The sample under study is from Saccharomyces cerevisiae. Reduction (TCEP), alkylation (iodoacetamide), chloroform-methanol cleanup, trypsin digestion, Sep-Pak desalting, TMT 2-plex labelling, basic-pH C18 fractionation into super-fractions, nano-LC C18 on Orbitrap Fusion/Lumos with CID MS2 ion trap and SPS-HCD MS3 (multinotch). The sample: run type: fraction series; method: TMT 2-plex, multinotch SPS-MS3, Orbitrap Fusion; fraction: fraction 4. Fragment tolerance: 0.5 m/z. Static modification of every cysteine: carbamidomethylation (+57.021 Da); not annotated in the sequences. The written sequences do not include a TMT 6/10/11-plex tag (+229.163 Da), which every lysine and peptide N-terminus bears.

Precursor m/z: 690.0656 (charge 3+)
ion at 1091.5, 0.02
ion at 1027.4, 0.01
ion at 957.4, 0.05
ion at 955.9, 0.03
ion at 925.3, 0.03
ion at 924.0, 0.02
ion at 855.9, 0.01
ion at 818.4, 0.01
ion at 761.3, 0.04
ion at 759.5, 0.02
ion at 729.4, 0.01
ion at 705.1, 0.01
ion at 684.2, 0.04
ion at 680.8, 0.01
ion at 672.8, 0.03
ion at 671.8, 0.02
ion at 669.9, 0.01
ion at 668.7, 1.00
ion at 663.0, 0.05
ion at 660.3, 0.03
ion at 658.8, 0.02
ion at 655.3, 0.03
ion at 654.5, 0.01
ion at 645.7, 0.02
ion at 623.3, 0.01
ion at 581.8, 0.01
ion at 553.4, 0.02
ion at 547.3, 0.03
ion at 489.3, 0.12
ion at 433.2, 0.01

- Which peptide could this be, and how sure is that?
  QFKDQGM[+15.9949]VINGK, confident, 99%

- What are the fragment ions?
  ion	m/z
b4++	489.3
parent-H2O+++	684.2
b9++	761.3
y4	660.3
y3	547.3
b7++	655.3

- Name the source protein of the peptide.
  Protein transport protein SEC61 (SEC61, P32915), residues 394 to 405.

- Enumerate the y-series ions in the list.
  y3 and y4.

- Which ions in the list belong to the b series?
  b4, b7 and b9.

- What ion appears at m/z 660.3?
  The peak at m/z 660.3 is assigned to y4, which represents the last 4 residues (INGK), charge 1+.